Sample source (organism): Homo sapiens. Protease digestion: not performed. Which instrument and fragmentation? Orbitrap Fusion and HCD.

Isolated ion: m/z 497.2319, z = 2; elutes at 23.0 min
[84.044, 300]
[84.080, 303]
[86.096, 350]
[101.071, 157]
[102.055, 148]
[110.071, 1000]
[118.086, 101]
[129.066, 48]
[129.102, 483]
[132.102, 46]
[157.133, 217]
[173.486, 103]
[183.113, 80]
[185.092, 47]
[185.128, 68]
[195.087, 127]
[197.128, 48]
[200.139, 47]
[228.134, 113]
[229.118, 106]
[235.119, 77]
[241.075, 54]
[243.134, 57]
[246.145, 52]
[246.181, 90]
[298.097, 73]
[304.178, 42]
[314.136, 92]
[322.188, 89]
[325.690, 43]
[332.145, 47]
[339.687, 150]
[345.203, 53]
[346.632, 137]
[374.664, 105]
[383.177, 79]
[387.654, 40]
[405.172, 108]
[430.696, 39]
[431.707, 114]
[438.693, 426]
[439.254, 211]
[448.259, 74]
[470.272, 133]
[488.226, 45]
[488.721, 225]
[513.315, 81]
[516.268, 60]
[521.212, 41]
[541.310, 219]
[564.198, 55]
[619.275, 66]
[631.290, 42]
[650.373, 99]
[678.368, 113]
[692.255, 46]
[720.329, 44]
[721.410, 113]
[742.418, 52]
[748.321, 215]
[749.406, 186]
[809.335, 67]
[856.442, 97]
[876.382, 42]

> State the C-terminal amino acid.
Valine (V).

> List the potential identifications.
ALHGHCEQV, 99%

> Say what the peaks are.
118.086 y_1; 246.145 y_2; 809.335 y_7; 405.172 y_7(2+); 185.128 b_2; 322.188 b_3; 516.268 b_5; 619.275 b_6; 748.321 b_7; 374.664 b_7(2+); 876.382 b_8; 438.693 b_8(2+); 228.134 y_2-18; 229.118 y_2-17; 304.178 b_3-18; 157.133 a_2; 720.329 a_7; 488.226 precursor-18(2+); 488.721 precursor-17(2+); 195.087 HG internal; 241.075 HC internal; 298.097 GHC internal; 332.145 HGH internal; 84.044 imm. E-18; 86.096 imm. L/I; 101.071 imm. Q; 102.055 imm. E; 110.071 imm. H
Probably mixed in: RLAEAHAKV, 2+, precursor 497.79. Ions: 246.181 y_2; 470.272 b_4; 541.310 b_5; 678.368 b_6; 749.406 b_7